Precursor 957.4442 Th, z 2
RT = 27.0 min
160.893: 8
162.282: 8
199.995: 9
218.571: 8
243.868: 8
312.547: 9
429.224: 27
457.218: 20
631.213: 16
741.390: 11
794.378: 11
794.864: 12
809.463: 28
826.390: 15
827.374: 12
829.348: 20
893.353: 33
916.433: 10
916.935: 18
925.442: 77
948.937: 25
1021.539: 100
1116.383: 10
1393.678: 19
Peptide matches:
* YVGHSM(+15.99)SDPDSQYRKK: probable, 90%
Modifications: oxidation on M6
Calculated mass: 1912.8738 Da
Precursor error: +0.0 ppm
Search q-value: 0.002
Assigned peaks: 429.22: a4; 457.22: b4; 794.38: y14-CH4SO++; 809.46: y6; 826.39: y14++; 829.35: b8-CH4SO; 893.35: b8; 925.44: precursor-CH4SO++; 948.94: precursor-NH3++; 1021.54: y8; 1393.68: y12-CH4SO

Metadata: Species in the dataset: Leishmania tarentolae and Trypanosoma cruzi cruzi. The proteins had been digested by trypsin. Acquisition instrument: Q Exactive.